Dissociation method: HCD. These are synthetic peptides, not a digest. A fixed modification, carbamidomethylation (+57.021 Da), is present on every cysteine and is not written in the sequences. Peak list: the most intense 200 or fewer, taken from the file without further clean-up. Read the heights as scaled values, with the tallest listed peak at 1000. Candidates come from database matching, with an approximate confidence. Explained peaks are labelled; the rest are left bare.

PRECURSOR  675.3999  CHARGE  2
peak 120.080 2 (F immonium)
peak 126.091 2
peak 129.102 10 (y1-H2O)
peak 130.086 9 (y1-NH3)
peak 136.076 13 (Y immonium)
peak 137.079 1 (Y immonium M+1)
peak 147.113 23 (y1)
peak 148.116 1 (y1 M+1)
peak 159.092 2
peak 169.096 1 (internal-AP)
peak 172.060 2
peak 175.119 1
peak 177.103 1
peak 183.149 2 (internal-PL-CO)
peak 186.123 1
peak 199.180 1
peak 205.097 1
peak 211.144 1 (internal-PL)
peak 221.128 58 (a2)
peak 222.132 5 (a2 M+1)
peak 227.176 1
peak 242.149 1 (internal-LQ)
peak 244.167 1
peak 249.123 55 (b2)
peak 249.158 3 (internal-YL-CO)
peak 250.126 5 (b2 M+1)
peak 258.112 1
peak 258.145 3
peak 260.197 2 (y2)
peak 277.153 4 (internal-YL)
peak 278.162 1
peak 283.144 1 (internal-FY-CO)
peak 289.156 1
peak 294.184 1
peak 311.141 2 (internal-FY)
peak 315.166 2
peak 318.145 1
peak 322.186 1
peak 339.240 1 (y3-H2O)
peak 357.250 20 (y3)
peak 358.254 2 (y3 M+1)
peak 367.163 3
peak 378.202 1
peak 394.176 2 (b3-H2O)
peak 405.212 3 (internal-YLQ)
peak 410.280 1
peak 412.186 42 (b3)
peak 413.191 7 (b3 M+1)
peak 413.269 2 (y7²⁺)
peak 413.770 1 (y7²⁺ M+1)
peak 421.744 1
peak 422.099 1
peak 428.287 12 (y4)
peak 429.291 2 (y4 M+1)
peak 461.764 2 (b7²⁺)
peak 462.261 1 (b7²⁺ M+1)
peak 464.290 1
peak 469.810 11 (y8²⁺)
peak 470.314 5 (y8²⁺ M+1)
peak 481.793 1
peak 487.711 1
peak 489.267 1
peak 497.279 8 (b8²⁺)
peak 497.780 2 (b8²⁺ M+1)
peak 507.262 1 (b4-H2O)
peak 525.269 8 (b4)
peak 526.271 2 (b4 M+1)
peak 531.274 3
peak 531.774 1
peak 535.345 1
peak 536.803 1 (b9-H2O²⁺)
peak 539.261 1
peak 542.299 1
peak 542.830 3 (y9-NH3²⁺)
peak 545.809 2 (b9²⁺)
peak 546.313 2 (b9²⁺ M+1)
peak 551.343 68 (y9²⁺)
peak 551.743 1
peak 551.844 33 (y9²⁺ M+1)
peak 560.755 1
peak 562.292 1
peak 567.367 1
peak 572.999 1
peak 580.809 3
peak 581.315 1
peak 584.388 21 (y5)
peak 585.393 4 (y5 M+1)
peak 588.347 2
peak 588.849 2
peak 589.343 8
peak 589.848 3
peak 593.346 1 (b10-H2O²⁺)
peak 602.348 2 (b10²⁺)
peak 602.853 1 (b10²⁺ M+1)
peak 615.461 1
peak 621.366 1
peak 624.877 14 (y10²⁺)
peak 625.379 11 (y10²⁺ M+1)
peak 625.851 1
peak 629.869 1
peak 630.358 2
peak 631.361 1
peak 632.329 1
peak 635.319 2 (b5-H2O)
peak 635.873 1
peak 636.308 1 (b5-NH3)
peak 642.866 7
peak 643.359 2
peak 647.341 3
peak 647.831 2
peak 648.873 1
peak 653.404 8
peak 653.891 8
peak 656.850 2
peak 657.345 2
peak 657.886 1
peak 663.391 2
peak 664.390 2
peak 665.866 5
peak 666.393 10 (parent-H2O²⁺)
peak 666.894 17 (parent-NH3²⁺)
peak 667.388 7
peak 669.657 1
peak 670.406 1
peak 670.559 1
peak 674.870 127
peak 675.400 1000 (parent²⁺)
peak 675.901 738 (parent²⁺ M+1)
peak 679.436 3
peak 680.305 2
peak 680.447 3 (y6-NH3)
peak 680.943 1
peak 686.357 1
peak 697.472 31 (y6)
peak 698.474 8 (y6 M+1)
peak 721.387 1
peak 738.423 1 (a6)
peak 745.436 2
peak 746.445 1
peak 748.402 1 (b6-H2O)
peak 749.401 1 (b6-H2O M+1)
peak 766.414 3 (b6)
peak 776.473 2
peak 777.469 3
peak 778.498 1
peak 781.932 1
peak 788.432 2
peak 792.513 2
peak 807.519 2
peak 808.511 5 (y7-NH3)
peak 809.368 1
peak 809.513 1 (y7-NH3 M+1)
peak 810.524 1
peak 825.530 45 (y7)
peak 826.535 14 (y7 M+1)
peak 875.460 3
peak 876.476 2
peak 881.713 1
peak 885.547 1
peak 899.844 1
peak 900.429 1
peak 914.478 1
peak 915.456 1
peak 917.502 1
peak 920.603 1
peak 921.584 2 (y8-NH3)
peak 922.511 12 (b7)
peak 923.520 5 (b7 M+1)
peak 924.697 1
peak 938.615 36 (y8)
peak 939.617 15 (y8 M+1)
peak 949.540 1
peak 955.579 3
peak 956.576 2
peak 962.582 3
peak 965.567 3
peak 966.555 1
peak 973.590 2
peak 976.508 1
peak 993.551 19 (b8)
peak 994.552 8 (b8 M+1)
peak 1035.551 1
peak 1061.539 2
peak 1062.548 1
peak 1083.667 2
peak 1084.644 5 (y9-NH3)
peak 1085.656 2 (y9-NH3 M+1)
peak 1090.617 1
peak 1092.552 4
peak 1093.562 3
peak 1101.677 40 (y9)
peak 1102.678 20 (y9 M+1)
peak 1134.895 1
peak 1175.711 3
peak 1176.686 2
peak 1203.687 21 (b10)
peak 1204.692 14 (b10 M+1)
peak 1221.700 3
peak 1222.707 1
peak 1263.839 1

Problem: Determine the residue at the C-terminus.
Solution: Lysine [K].

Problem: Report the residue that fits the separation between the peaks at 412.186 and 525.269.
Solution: The step is 113.083; leucine or isoleucine (L/I) has residue mass 113.084 and matches it.

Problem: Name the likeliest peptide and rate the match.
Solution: TFYLQLRAPLK, almost certain, 99%

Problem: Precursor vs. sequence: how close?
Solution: We calculate m/z 675.4006, so the error is -1.1 ppm.